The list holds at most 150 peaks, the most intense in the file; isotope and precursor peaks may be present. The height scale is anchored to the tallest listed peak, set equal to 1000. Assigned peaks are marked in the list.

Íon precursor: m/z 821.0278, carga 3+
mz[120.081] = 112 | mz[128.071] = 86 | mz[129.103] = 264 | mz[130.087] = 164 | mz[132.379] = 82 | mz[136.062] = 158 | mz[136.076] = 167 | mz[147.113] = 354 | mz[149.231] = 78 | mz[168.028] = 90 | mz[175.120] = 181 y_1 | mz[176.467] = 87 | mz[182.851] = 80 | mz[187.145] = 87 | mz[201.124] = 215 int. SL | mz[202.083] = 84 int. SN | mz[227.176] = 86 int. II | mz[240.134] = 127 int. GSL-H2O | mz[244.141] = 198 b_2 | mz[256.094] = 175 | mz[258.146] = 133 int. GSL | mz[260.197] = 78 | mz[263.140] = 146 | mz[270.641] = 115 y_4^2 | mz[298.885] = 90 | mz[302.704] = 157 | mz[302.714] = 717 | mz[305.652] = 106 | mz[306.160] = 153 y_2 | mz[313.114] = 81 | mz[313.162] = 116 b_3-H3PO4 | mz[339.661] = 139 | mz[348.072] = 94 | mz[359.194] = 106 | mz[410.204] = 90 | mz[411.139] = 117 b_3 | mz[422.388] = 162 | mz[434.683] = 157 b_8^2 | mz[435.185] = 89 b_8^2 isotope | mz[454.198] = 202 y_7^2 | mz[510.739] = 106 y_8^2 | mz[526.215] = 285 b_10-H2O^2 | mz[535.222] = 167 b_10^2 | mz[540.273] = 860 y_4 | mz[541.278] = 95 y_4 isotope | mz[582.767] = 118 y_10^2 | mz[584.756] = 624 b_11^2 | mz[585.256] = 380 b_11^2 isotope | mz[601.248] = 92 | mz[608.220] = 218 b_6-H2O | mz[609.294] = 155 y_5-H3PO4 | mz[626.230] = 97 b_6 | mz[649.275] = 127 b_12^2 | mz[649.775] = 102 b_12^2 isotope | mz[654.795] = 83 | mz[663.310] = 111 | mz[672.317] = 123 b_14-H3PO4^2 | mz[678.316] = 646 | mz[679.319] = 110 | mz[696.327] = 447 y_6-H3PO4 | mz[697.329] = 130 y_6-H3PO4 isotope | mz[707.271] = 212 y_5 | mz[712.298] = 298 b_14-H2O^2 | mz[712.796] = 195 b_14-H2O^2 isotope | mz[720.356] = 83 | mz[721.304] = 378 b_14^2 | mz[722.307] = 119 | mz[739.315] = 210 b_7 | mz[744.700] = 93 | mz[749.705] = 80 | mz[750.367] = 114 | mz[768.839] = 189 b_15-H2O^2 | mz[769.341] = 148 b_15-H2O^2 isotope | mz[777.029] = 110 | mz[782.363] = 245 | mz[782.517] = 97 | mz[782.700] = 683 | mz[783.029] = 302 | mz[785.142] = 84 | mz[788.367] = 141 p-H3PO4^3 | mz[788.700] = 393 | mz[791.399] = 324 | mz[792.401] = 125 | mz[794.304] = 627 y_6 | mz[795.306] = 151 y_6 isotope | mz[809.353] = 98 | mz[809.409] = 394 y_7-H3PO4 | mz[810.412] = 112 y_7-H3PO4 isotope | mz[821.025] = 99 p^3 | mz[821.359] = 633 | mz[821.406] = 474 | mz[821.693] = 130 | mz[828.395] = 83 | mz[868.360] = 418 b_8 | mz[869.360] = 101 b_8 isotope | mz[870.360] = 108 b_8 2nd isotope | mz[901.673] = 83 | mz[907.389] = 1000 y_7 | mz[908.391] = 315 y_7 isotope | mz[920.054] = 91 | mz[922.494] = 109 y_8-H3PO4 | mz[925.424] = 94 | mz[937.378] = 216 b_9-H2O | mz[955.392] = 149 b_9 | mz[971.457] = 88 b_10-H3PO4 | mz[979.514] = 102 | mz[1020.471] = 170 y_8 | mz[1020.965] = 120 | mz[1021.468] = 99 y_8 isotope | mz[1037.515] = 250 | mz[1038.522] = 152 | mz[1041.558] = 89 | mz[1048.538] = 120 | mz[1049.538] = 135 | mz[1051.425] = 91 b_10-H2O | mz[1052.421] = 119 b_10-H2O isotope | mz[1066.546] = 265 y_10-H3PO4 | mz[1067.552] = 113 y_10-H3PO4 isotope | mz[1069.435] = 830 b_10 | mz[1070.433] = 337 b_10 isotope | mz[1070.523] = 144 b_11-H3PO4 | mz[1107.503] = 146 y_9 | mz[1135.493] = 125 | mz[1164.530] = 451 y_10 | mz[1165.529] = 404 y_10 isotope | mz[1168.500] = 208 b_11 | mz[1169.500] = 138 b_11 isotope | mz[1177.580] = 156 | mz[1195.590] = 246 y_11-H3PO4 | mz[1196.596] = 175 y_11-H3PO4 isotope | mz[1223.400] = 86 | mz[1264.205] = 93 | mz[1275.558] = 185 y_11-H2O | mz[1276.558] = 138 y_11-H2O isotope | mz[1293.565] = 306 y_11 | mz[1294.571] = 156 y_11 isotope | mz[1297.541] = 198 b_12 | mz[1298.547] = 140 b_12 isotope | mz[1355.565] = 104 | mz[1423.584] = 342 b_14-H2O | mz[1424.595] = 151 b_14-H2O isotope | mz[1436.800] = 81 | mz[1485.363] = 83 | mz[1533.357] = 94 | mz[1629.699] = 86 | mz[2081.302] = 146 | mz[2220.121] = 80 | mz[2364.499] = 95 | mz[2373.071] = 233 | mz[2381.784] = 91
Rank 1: RSS[Phospho]AGSLESNVEGSIISS[Phospho]PHMR
Certainty: moderate
Alternative assignments: RS[Phospho]SAGSLESNVEGSIISS[Phospho]PHMR (very low); RSSAGS[Phospho]LESNVEGSIISS[Phospho]PHMR (very low)
The peaks do not settle the modification site.
From protein: Isoform 3 of IQ motif and SEC7 domain-containing protein 1 (IQSEC1, Q6DN90-3)
Measured neutral mass: 2460.062 Da

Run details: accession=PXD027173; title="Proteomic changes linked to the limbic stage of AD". The sample under study is from Homo sapiens. Digest: trypsin. Instrument = Q Exactive HF; fragmentation = HCD.